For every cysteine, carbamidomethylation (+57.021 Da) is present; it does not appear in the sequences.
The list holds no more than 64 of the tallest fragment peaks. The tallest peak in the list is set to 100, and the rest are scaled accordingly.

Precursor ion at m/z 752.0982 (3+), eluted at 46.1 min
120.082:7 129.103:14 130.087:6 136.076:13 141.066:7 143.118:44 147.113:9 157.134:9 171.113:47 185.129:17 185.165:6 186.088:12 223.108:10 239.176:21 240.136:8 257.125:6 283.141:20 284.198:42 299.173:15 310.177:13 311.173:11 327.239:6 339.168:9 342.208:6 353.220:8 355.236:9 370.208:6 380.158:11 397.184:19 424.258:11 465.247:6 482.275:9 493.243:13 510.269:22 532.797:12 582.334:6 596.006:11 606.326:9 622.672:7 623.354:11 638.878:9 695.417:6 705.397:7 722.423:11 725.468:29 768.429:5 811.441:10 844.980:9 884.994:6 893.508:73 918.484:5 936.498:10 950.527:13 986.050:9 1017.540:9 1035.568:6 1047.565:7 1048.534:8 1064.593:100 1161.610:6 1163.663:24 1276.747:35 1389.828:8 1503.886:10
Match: AVLANPGQNILVPRPGFSLYK
Match confidence: almost certain, 99%
Other candidates: none
Mods: none
Elemental formula: C105H168N28O27
Precursor mass error: +4.2 ppm
Bond coverage: 14 of 20
Taxon: Homo sapiens
Measured neutral mass: 2253.273 Da
Residues the ladder does not order: A1-V2, P13-R14, P15-L19
Annotation: 120.082: imm(F) | 129.103: y1-H2O | 130.087: y1-NH3 | 136.076: imm(Y) | 143.118: a2 | 147.113: y1 | 157.134: int. LA-CO | 171.113: b2 | 185.129: int. LA | 186.088: int. AN | 283.141: int. ANP | 284.198: b3 | 299.173: int. LAN | 310.177: y2 | 327.239: a4 | 355.236: b4 | 397.184: int. NPGQ | 510.269: int. PGQNI | 532.797: y9++ | 582.334: y10++ | 606.326: b7-NH3 | 623.354: b7 | 638.878: y11++ | 695.417: y12++ | 722.423: b14++ | 811.441: y7 | 844.980: y15++ | 884.994: y16-NH3++ | 893.508: y16++ | 950.527: y17++ | 986.050: y18++ | 1047.565: y9-NH3 | 1064.593: y9 | 1163.663: y10 | 1276.747: y11 | 1389.828: y12 | 1503.886: y13

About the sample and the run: The sample derives from Homo sapiens. Ions fragmented via HCD.